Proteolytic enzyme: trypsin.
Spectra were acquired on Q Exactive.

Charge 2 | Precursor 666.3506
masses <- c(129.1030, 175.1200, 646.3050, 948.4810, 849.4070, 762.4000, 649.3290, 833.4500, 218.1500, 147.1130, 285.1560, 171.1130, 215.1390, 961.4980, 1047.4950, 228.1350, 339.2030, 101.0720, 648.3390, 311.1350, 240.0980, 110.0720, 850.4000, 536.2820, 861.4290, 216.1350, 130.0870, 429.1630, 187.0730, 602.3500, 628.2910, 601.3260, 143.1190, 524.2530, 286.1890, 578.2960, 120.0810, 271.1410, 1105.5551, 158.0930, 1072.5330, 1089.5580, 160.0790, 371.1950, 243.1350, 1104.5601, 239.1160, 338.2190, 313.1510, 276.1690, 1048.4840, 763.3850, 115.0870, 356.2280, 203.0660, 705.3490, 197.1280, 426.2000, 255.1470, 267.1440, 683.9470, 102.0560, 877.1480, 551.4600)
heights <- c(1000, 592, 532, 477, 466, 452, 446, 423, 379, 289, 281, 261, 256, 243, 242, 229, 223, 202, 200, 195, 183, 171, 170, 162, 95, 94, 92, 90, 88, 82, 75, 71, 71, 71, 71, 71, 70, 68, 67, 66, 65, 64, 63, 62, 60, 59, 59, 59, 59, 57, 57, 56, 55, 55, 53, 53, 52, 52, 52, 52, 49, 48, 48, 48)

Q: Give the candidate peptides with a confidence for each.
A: LEQQALANSTTR - very high

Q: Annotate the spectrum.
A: 175.1200 [y1]; 276.1690 [y2]; 578.2960 [y5]; 649.3290 [y6]; 762.4000 [y7]; 833.4500 [y8]; 961.4980 [y9]; 1089.5580 [y10]; 243.1350 [b2]; 371.1950 [b3]; 158.0930 [y1-NH3]; 1072.5330 [y10-NH3]; 536.2820 [y10-H2O 2+]; 215.1390 [a2]; 101.0720 [immonium Q]; 102.0560 [immonium E]

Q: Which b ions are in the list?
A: b2 and b3.

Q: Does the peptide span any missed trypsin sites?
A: Zero.

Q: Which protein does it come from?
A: E3 ubiquitin-protein ligase bre1 (upl-1, Q7S304), residues 238 to 249 (other genes whose proteins hold it: 1).

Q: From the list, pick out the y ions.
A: y1, y2, y5, y6, y7, y8, y9 and y10.